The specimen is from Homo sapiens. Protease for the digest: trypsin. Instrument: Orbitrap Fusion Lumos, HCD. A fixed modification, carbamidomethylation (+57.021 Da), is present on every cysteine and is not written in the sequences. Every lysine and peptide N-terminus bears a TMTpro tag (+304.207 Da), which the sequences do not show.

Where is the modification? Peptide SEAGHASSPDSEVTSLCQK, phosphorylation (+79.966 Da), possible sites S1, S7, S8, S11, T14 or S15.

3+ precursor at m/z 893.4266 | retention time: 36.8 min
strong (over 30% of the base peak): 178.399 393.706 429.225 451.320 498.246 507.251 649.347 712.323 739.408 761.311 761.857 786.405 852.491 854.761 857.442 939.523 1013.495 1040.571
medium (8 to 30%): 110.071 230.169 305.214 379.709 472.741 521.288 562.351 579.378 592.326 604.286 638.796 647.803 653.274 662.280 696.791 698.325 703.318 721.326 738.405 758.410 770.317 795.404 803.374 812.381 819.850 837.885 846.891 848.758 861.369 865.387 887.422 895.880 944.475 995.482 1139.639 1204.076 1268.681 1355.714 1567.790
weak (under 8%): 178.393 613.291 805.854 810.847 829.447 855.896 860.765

The modification must be on S8, not on S7, to fit b7++ at 472.741 and b7 at 944.475. The evidence from b10++ at 662.280, y9 at 1355.714 and y11 at 1567.790 fits S8 and not S11. Supporting ion data: b13++ at 819.850, y6 at 1040.571 and y7 at 1139.639. Fit: S8, not T14. The site turns out to be S8: SEAGHASS[Phospho]PDSEVTSLCQK.

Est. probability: 99%
Identified fragments:
110.071 → H immonium
305.214 → tag ion
393.706 → b5++
429.225 → b6++
451.320 → y1
472.741 → b7++
507.251 → b8-H3PO4++
521.288 → b2
562.351 → y2-NH3
579.378 → y2
592.326 → b3
613.291 → b10-H3PO4++
649.347 → b4
653.274 → b10-H2O++
662.280 → b10++
696.791 → b11-H2O++
721.326 → b12-H3PO4++
739.408 → y3
758.410 → a5
761.311 → b12-H2O++
770.317 → b12++
786.405 → b5
810.847 → b13-H2O++
819.850 → b13++
829.447 → a6
852.491 → y4
857.442 → b6
860.765 → prec-H3PO4+++
861.369 → b14-H2O++
887.422 → prec-H2O+++
939.523 → y5
944.475 → b7
1013.495 → b8-H3PO4
1040.571 → y6
1139.639 → y7
1268.681 → y8
1355.714 → y9
1567.790 → y11